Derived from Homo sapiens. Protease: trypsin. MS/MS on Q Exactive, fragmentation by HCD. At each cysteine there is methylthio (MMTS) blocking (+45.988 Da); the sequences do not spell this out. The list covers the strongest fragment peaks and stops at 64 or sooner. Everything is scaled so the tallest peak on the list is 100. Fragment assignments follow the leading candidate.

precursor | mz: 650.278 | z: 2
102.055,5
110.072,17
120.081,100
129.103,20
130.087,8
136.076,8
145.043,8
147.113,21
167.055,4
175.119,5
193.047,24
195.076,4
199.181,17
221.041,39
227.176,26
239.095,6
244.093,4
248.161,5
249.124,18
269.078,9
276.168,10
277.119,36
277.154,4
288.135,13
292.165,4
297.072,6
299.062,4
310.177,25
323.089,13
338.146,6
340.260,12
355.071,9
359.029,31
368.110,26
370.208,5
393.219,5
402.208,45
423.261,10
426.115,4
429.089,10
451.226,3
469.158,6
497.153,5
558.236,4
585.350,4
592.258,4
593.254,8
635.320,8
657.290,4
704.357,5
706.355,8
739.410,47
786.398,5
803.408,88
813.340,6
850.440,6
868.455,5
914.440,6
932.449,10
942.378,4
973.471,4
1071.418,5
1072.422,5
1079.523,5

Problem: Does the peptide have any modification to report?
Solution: Yes. Modification entry: oxidation on M9.

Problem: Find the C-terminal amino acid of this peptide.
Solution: Lysine (K)

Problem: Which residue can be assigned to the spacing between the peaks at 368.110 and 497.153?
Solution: Difference 129.043, in line with glutamate (E) (residue mass 129.043).

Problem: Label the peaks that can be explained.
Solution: 102.055 = imm E; 120.081 = imm F; 129.103 = y_1-H2O; 130.087 = y_1-NH3; 147.113 = y_1; 193.047 = a_2; 221.041 = b_2; 249.124 = internal FE-CO; 269.078 = internal CF-CO; 277.119 = internal FE; 297.072 = internal CF; 368.110 = b_3; 370.208 = y_7-CH4SO++; 393.219 = y_3; 402.208 = y_7++; 426.115 = internal CFE; 469.158 = a_4; 497.153 = b_4; 558.236 = internal PANQM[Oxidation]; 635.320 = y_5; 706.355 = y_6; 739.410 = y_7-CH4SO; 803.408 = y_7; 868.455 = y_8-CH4SO; 914.440 = y_8-H2O; 932.449 = y_8; 1079.523 = y_9

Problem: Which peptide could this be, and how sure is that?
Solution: {"ACFEPANQM[Oxidation]VK": "99%"}

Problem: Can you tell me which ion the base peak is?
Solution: Ion: imm F. m/z: 120.081. Corresponds to the immonium ion of phenylalanine.

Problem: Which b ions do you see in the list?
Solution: b2, b3 and b4.

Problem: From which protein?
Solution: Tubulin alpha-1A chain (TUBA1A, Q71U36), residues 294 to 304; it is shared, with other genes numbering 5.

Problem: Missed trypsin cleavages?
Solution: There are none.